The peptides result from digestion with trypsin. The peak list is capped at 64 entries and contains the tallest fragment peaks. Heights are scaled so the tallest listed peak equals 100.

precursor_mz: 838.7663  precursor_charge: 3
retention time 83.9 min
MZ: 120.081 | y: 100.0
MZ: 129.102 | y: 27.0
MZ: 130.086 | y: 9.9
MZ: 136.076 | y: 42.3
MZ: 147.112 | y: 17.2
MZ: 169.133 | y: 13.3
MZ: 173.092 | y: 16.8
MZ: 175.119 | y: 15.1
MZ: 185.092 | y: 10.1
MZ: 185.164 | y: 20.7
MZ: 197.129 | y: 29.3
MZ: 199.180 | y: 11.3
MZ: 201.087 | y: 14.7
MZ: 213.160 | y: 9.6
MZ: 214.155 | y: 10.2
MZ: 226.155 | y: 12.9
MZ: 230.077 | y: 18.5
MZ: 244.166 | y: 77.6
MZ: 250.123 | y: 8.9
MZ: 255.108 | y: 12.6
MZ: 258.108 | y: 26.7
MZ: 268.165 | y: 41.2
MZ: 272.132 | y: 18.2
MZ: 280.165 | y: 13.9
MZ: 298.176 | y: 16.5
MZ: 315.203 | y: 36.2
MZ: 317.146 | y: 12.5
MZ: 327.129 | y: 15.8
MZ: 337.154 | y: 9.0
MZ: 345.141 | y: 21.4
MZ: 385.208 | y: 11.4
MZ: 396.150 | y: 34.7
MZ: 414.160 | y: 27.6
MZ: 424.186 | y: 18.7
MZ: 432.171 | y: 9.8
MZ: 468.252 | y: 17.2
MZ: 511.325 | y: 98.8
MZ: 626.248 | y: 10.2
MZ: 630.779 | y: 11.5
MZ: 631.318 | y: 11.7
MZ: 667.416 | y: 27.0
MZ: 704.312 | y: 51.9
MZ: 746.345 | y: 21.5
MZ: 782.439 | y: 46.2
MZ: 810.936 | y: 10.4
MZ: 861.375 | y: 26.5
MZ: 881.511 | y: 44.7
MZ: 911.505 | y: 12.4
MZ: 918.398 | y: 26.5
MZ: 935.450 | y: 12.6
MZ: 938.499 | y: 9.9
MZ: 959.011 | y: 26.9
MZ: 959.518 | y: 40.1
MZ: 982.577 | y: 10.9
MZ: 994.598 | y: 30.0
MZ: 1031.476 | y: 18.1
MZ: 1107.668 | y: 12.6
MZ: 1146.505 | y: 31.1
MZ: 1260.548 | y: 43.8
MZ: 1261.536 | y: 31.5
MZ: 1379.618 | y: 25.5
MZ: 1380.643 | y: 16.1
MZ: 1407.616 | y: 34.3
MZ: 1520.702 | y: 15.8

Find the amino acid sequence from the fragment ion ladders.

Taking the precursor at m/z 838.7663 with its charge of 3+, we get a neutral mass of 2513.277 Da.

y ions in order from the C-terminus, measured from water plus a proton (19.018):
y1 147.112: +128.094 = K
y2 244.166: +97.054 = P
y3 315.203: +71.037 = A
y5 511.325: +196.122 = a gap that may be P + V (this step gives no order)
y? 667.416: +156.091 = a gap that may be R, or G + V (this step gives no order)
y? 782.439: +115.023 = D
y? 881.511: +99.072 = V
y? 994.598: +113.087 = L/I
y? 1107.668: +113.070 = L/I
What is left from the last y ion to MH+: 1406.62 = an unresolved gap

The b series goes from the N-terminus, and its starting value is a proton (1.007):
b2 272.132: +271.125 = a gap that may be D + R (this step gives no order)
b4 468.252: +196.120 = a gap that may be P + V (this step gives no order)
b5 631.318: +163.066 = Y
b6 746.345: +115.027 = D
b7 861.375: +115.030 = D
b8 918.398: +57.023 = G
b9 1031.476: +113.078 = L/I
b10 1146.505: +115.029 = D
b11 1260.548: +114.043 = N
b12 1407.616: +147.068 = F
b13 1520.702: +113.086 = L/I

Together the steps give <271.125><196.120>YDDGLDNFLLVD<156.091><196.122>APK, with each open stretch written as its mass. L is written for L/I.

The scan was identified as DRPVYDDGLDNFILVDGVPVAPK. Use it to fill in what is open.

Gap 271.125 -> DR (271.128)
Gap 196.120 -> PV (196.121)
Gap 156.091 -> GV (156.090)
Gap 196.122 -> PV (196.121)
Calculated mass 2513.280 Da; observed 2513.277 Da.

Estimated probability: 99%
Peak labels: 120.081 F immonium; 129.102 y1-H2O; 130.086 y1-NH3; 136.076 Y immonium; 147.112 y1; 169.133 int(PV-CO); 185.164 int(LV-CO); 197.129 int(PV); 213.160 int(LV); 226.155 y2-H2O; 230.077 int(DN); 244.166 y2; 255.108 b2-NH3; 268.165 int(PVA); 272.132 b2; 298.176 y3-NH3; 315.203 y3; 385.208 int(LVDG); 468.252 b4; 511.325 y5; 630.779 b11++; 631.318 b5; 667.416 y7; 704.312 b12++; 746.345 b6; 782.439 y8; 861.375 b7; 881.511 y9; 918.398 b8; 994.598 y10; 1031.476 b9; 1107.668 y11; 1146.505 b10; 1260.548 b11; 1379.618 a12; 1407.616 b12; 1520.702 b13